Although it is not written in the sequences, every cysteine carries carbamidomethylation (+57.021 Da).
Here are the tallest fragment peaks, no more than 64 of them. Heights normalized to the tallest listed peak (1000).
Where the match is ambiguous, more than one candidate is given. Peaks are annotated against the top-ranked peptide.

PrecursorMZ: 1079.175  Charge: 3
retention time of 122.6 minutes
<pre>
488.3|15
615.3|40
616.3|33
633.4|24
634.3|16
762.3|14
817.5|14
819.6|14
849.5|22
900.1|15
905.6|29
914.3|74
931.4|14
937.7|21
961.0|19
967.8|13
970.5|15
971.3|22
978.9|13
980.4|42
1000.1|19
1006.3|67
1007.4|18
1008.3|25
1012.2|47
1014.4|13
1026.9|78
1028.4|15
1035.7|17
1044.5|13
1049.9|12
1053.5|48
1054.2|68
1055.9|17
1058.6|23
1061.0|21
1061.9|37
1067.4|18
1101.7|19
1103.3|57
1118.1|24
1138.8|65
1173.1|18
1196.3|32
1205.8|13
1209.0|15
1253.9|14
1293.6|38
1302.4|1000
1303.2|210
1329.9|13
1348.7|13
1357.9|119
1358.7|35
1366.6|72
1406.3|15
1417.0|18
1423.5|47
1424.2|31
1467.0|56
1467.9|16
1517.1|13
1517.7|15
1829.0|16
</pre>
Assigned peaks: 849.5 y14++, 1053.5 y17++ +FNF, 1103.3 y18++ +V, 1138.8 y19++ +A, 1196.3 y20++ +D, 1302.4 y22++ +PD, 1467.0 y25++ +SNQ, 633.4 b6, 1357.9 y23-NH3++, 615.3 b6-H2O
Call: AMTSNQPDDAVFNFSFEEGIQQYKPLMK (prob. 0.99)
Modifications: none
Chemical formula: C144H215N35O46S2
Monoisotopic mass: 3234.5002 Da
Bond coverage: 7 of 27
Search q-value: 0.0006
Species: Staphylococcus aureus
Precursor neutral mass: 3234.503 Da
Stretches of unproven order: A1-T3, S4-Q6, P7-D8, F12-F14, S15-K28

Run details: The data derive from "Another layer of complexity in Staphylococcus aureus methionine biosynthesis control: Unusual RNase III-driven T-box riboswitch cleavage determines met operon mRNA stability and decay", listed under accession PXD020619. The specimen is from Staphylococcus aureus subsp. aureus str. Newman. Enzymatic digestion was performed using trypsin. Fragmentation was done with CID. The fragment scans are low resolution (about ±0.5 m/z).